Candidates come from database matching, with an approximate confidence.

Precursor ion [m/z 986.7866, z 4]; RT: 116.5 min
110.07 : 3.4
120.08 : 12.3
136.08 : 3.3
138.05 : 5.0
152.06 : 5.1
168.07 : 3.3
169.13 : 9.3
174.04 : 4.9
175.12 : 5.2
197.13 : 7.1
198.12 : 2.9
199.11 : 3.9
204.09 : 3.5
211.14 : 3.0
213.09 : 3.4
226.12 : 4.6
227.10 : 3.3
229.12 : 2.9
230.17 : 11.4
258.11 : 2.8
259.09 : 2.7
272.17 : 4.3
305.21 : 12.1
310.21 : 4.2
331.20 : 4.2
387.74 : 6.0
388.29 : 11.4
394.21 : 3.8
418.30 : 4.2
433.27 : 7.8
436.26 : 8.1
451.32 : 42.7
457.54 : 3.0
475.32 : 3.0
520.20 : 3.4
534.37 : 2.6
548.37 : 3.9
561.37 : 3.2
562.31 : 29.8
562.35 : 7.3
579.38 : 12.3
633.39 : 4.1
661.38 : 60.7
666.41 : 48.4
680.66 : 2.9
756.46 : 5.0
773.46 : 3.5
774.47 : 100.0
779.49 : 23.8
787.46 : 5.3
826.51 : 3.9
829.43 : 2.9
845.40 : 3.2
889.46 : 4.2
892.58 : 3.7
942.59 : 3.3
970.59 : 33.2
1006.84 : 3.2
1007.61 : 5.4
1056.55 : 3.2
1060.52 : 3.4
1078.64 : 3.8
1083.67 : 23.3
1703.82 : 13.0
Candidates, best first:
1. [TMTpro]-QEVLPVLPAPQK[TMTpro]ES[Phospho]AEQEGFADILSQK[TMTpro], 0.99
Modifications: a TMTpro tag on the N-terminus, a TMTpro tag on K12, phosphorylation on S14 and a TMTpro tag on K27
Chemical formula: C155[13C]21H287N36[15N]6O56P
Calculated mass: 3943.1165 Da
Backbone bonds with an ion: 13 of 26
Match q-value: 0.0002
Source protein: Endoplasmic reticulum mannosyl-oligosaccharide 1,2-alpha-mannosidase (Man1b1, A2AJ15)
Taxon: Mus musculus
Order not shown by the fragments: P5-V6, P8-F20
Annotated peaks:
120.08: imm(F)
169.13: PV-CO internal
197.13: PV internal
198.12: PQ-CO internal
211.14: LP internal
226.12: PQ internal
229.12: EV internal
258.11: EQ internal
305.21: cleaved tag
310.21: VLP internal
394.21: PAPQ internal
433.27: b1
451.32: y1
561.37: y2-H2O
562.31: b2
562.35: y2-NH3
579.38: y2
633.39: a3
661.38: b3
666.41: y3
756.46: b4-H2O
774.47: b4
779.49: y4
787.46: PQK[TMTpro]E internal
826.51: PAPQK[TMTpro] internal
892.58: y5
942.59: a6
970.59: b6
1007.61: y6
1078.64: y7
1083.67: b7

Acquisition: The sample originates from Mus musculus. Sample details: material: chondrocytes; extract: phosphopeptide enriched (Fe-NTA); fraction: 03. The proteins underwent trypsin digestion. MS used: Orbitrap Fusion Lumos.